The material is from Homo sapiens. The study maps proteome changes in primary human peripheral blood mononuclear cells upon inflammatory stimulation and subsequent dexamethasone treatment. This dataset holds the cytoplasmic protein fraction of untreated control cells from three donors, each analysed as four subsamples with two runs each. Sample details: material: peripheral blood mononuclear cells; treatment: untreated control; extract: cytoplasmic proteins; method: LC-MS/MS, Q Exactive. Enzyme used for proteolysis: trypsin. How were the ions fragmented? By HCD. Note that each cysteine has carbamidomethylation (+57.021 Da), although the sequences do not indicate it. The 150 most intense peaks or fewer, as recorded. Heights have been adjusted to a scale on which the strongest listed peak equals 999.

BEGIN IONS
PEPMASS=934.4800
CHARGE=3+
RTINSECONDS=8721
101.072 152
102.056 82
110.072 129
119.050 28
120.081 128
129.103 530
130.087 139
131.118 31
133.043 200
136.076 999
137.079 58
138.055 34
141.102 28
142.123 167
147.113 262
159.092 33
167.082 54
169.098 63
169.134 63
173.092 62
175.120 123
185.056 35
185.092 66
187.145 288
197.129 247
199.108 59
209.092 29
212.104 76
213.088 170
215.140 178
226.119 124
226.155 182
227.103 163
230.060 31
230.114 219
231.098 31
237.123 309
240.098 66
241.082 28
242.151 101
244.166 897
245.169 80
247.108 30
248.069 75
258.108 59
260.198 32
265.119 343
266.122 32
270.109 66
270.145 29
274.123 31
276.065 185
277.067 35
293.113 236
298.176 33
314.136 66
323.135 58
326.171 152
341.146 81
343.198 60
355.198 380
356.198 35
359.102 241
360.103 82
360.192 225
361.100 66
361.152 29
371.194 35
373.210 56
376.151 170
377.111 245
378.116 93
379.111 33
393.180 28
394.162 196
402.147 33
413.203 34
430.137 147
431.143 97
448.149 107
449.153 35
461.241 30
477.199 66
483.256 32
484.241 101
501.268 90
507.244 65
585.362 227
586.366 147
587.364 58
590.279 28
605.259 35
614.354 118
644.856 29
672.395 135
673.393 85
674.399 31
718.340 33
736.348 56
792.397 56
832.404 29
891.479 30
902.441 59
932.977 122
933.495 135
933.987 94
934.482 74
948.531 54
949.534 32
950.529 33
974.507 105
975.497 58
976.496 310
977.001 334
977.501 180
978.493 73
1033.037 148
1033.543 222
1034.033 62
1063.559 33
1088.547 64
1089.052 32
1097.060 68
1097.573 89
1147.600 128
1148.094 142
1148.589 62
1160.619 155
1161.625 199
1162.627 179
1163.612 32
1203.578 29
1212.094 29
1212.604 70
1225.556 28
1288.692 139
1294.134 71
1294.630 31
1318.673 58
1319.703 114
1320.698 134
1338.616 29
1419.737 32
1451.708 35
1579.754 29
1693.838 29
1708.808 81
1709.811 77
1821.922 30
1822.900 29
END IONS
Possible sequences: {"ITYETQISPRPQPESVSCILQEPK via the M+1 peak": "highly likely, 90%"}
Modified residues: only the fixed ones
Molecular formula: C122H198N32O41S
Intensity explained: 52%
From protein: Inhibitor of nuclear factor kappa-B kinase subunit beta (IKBKB, O14920)
Location: 395-418
Organism: Homo sapiens
Observed mass: 2800.418 Da (M+1 peak)
Residues the ladder does not order: I1-T2, S8-E14, S15-V16, S17-I19
Identified fragments:
mz,ion
101.07,immonium Q
102.06,immonium E
129.10,y1-H2O
130.09,y1-NH3
133.04,immonium C(cam)
136.08,immonium Y
137.08,immonium Y isotope
147.11,y1
187.15,a2
197.13,b2-H2O
215.14,b2
226.16,y2-H2O
244.17,y2
245.17,y2 isotope
298.18,ISP internal
314.14,PES internal
343.20,TQI internal
355.20,y3-H2O
356.20,y3-H2O isotope
360.19,b3-H2O
361.15,SCI internal
371.19,LQE internal
373.21,y3
376.15,TYE-H2O internal
394.16,TYE internal
413.20,PESV internal
483.26,y4-H2O
484.24,y4-NH3
501.27,y4
507.24,b4
590.28,b5-H2O
614.35,y5
718.34,b6-H2O
736.35,b6
832.40,b7-NH3
974.51,y8
976.50,y17²⁺
977.00,y17²⁺ isotope
977.50,y17²⁺ 2nd isotope
1033.04,y18²⁺
1033.54,y18²⁺ isotope
1088.55,y19-NH3²⁺
1089.05,y19-NH3²⁺ isotope
1097.06,y19²⁺
1147.60,y20²⁺
1148.09,y20²⁺ isotope
1148.59,y20²⁺ 2nd isotope
1160.62,y10
1161.63,y10 isotope
1162.63,y10 2nd isotope
1212.09,y21²⁺
1212.60,y21²⁺ isotope
1318.67,b23-H2O²⁺